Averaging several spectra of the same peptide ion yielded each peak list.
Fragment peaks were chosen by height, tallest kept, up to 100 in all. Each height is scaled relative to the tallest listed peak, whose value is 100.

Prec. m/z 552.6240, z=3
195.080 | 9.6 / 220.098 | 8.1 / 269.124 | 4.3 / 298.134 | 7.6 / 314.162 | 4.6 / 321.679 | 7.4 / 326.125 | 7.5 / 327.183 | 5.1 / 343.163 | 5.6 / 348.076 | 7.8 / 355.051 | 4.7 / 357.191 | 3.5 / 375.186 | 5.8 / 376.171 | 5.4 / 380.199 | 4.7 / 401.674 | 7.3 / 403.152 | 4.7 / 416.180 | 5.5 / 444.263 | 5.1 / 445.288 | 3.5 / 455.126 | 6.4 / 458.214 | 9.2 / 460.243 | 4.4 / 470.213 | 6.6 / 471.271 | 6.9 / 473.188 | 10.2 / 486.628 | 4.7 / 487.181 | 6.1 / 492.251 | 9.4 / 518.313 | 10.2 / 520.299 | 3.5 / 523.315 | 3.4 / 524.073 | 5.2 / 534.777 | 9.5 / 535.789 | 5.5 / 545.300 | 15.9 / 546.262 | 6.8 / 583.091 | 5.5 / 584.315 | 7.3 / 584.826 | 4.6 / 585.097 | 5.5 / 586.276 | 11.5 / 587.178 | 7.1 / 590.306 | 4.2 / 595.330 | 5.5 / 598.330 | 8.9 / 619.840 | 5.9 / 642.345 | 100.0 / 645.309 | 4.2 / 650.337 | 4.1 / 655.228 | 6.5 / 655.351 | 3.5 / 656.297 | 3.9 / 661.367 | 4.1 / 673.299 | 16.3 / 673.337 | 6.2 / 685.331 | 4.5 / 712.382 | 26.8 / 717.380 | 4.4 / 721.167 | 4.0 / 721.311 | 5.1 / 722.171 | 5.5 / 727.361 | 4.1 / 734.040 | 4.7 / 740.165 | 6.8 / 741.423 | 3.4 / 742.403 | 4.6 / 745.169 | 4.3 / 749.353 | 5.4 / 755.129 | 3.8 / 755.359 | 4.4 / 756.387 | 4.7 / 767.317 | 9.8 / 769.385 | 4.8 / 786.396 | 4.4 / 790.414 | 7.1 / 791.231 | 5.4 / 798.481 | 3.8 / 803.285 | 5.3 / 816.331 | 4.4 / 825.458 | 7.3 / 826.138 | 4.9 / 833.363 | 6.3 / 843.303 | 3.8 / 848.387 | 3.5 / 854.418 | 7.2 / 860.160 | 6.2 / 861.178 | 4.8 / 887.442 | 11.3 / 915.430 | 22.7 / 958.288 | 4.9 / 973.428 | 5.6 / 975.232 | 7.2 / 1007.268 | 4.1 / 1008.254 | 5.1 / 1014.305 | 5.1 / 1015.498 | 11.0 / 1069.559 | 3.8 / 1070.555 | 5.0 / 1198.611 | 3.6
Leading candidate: GMHFLSLEVPGLAER [0.99]
Chemical formula: C74H118N20O21S | Calculated mass: 1654.8501 Da | Intensity explained: 36% | Bonds covered: 9 of 14
Ions assigned: 375.19 -> y3; 545.30 -> y5; 642.35 -> y6; 321.68 -> y6²⁺; 741.42 -> y7; 1070.56 -> y10; 535.79 -> y10²⁺; 326.13 -> b3; 473.19 -> b4; 586.28 -> b5; 673.30 -> b6; 786.40 -> b7; 915.43 -> b8; 458.21 -> b8²⁺; 357.19 -> y3-H2O; 471.27 -> y4-NH3; 298.13 -> a3; 645.31 -> a6; 887.44 -> a8; 314.16 -> int(LAE)

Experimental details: Organism(s): Zea mays. The fragmentation method was CID.